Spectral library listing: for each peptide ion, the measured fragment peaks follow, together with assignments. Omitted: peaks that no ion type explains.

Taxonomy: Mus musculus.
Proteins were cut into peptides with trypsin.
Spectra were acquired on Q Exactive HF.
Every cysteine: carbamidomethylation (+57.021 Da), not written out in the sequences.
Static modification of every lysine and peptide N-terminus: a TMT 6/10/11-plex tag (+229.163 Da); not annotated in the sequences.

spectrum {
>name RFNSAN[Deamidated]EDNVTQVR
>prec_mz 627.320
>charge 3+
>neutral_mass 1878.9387
Ion m/z, Abund, Ion
120.081, 21, imm. F
158.092, 22, y1-17
175.119, 60, y1
193.639, 16, b1^2
230.077, 12, internal DN
230.113, 13, internal TQ
230.170, 100, whole tag
257.161, 13, y2-17
274.187, 12, y2
324.194, 10, b3^2
367.711, 16, b4^2
402.245, 11, y3
403.229, 12, b5^2
460.743, 92, b6^2
503.294, 31, y4
516.313, 18, b2-17
582.777, 37, b8^2
602.361, 14, y5
630.357, 30, b3-17
639.798, 31, b9^2
699.377, 11, y6-17
716.405, 39, y6
717.385, 18, b4-17
831.431, 17, y7
960.475, 34, y8
}
Certainty: high